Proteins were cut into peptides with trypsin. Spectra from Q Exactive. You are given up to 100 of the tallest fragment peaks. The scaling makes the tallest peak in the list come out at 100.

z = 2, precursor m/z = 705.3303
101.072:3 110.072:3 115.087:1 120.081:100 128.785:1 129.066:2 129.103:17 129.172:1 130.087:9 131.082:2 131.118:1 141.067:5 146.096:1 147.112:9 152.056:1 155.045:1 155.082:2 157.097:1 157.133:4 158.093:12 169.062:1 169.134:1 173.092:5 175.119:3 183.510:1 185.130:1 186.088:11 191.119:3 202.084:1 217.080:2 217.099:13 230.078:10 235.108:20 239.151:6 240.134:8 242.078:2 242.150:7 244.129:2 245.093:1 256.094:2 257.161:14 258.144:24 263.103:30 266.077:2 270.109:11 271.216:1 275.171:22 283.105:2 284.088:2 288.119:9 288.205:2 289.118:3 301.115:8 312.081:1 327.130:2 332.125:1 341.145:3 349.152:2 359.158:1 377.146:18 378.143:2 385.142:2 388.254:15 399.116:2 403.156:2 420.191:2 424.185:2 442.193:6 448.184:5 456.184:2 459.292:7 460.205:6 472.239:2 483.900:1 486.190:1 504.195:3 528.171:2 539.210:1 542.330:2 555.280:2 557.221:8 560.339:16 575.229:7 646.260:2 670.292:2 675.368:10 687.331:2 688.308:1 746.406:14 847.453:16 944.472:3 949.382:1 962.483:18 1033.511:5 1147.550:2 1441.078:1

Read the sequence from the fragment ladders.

The precursor ion (m/z 705.3303, charge 2+) has a neutral mass of 1408.646 Da.

y fragments, read from the C-terminus, starting with one water and one proton (19.018):
y1 147.112: +128.094 = K
y2 275.171: +128.059 = Q
y3 388.254: +113.083 = L/I
y4 459.292: +71.038 = A
y5 560.339: +101.047 = T
y6 675.368: +115.029 = D
y7 746.406: +71.038 = A
y8 847.453: +101.047 = T
y9 962.483: +115.030 = D
y10 1033.511: +71.028 = A
y11 1147.550: +114.039 = N
Remaining mass between the last y ion and MH+: 262.10 = a gap, perhaps D + F

From the N-terminus, the b series, with one proton (1.007) as its origin:
b2 263.103: +262.096 = a gap, perhaps D + F, or M + M
b3 377.146: +114.043 = N
b4 448.184: +71.038 = A

So far the sequence reads [262.096]NADTADTALQK, with masses in place of the unread parts. L = Leu or Ile.

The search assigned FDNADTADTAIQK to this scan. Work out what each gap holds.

262.096: FD, 262.095 by calculation
The whole peptide comes to 1408.647 Da, against 1408.646 measured.

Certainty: 99%
Fragment matches:
  120.08 imm. F
  263.10 b2
  258.14 y2-NH3
  275.17 y2
  235.11 a2
  377.15 b3
  962.48 y9
  129.10 y1-H2O
  560.34 y5
  847.45 y8
  388.25 y3
  746.41 y7
  257.16 y2-H2O
  158.09 internal-NA-CO
  186.09 internal-NA
  270.11 internal-ADT-H2O
  230.08 internal-DN
  675.37 y6
  147.11 y1
  130.09 y1-NH3
  288.12 internal-ADT
  301.12 internal-DNA
  459.29 y4
  242.15 internal-IQ
  1033.51 y10
  448.18 b4
  173.09 internal-TA
  157.13 internal-AI-CO
  101.07 imm. Q
  944.47 y9-H2O
  217.08 internal-DT
  420.19 a4
  542.33 y5-H2O
  349.15 a3
  155.08 internal-TA-H2O
  1147.55 y11
  185.13 internal-AI
  245.09 b2-H2O
  359.16 internal-ADTA
  202.08 internal-DN-CO